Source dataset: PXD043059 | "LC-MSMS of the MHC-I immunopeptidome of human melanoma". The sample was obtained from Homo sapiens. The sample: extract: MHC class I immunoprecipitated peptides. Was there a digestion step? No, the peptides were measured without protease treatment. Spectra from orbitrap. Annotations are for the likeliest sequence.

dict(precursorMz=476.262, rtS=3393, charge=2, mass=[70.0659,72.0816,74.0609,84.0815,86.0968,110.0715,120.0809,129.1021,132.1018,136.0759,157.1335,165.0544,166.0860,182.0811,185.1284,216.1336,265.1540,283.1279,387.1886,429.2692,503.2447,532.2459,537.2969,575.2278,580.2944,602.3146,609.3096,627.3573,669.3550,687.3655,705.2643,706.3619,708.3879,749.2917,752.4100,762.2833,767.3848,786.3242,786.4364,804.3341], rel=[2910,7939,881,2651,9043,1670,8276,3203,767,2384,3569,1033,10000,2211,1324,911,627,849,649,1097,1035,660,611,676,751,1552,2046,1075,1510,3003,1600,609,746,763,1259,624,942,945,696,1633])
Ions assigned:
imm V 72.0816
imm K-NH3 84.0815
imm L/I 86.0968
imm F 120.0809
a2 157.1335
y1 166.0860
b2 185.1284
internal-SK 216.1336
y2 265.1540
internal-ASEV 387.1886
b7-H2O 669.3550
b7 687.3655
y7 767.3848
b8 786.4364
Candidate peptides:
#1 ALSKASEVF: 90%
Mods: none
Molecular formula: C43H70N10O14
Theoretical neutral mass: 950.5073 Da
Matched intensity: 60%
Bonds covered: 3 of 8
Protein match: Probable E3 ubiquitin-protein ligase HERC4 (HERC4, Q5GLZ8)
Position in protein: 151-159
Organism: Homo sapiens